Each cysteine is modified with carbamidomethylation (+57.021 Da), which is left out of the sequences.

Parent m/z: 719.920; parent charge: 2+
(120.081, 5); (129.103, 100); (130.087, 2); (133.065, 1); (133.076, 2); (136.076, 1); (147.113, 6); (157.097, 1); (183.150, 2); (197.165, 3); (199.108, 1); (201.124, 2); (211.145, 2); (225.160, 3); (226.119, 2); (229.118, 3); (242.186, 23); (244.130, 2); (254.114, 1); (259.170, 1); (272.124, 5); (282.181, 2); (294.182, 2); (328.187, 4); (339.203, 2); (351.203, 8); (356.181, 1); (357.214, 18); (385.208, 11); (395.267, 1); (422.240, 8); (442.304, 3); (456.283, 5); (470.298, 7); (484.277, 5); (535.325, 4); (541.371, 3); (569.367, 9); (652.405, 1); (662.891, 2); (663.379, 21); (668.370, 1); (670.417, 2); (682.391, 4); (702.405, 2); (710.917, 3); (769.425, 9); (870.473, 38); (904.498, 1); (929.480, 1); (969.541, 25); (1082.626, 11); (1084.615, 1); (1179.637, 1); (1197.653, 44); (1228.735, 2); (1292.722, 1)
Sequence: LKDLVTSFLAGFK [0.99]
Modifications: none
Formula: C69H111N15O18
Intensity explained: 88%
Measured neutral mass: 1437.825 Da
Peak annotations: y1-H2O 129.103, y11 1197.653, y8 870.473, y9 969.541, b2 242.186, y12++ 663.379, b3 357.214, y10 1082.626, y7 769.425, b5 569.367, y3 351.203, y4 422.240, b4 470.298, y1 147.113, imm. F 120.081, internal KDLV 456.283, internal DLV 328.187, y6 682.391, y5 535.325, b2-NH3 225.160, parent-H2O++ 710.917, a5 541.371, a4 442.304, internal DL 229.118, internal KD 244.130, y2 294.182, b3-H2O 339.203, internal VT 201.124, y1-NH3 130.087, b6 670.417, y11-H2O 1179.637, b12 1292.722, b6-H2O 652.405

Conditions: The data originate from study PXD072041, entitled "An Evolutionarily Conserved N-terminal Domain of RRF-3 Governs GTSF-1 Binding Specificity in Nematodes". Organisms in this study: Caenorhabditis briggsae and Pristionchus pacificus. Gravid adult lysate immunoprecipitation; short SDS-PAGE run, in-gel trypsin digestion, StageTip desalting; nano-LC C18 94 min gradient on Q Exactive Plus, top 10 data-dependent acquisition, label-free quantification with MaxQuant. Sample details: material: whole animals (gravid adults); genotype: wild type; treatment: IgG control (rabbit IgG); time: adult; extract: immunoprecipitation. The proteins underwent trypsin digestion. The mass spectrometer used was Q Exactive Plus, with HCD as the fragmentation method.